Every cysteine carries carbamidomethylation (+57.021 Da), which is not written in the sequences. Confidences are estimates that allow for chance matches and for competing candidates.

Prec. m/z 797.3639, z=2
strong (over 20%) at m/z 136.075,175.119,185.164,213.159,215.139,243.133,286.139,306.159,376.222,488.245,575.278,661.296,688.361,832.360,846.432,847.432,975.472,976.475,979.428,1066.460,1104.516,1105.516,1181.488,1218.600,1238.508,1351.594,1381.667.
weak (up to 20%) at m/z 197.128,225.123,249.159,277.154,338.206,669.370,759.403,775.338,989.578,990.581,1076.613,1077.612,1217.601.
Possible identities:
#1 EIIGDSFGNPEEMR (confidence 99%)
PTMs: none | Chemical formula: C67H104N18O25S | Monoisotopic mass: 1592.7141 Da | Mass error: -0.5 ppm | Explained intensity: 53% | Bonds covered: 10 of 13 | Measured neutral mass: 1592.713 Da
Peak annotations: 175.119: y1 | 215.139: a2 | 225.123: b2-H2O | 243.133: b2 | 286.139: internal-IGD | 306.159: y2 | 338.206: b3-H2O | 661.296: y5 | 775.338: y6 | 832.360: y7 | 979.428: y8 | 1066.460: y9 | 1181.488: y10 | 1238.508: y11 | 1351.594: y12

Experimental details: Sample source (organism): Marchantia polymorpha. The sample: run type: fraction series; material: thallus with rhizoids; pooled conditions: Tak-1, Tak-2, Mpfer-1, Mpmri-1; extract: strong cation exchange fractionation; fraction: SCX fraction 5. Protein digestion was performed with trypsin. Precursors were fragmented using HCD; instrument: Q Exactive Plus.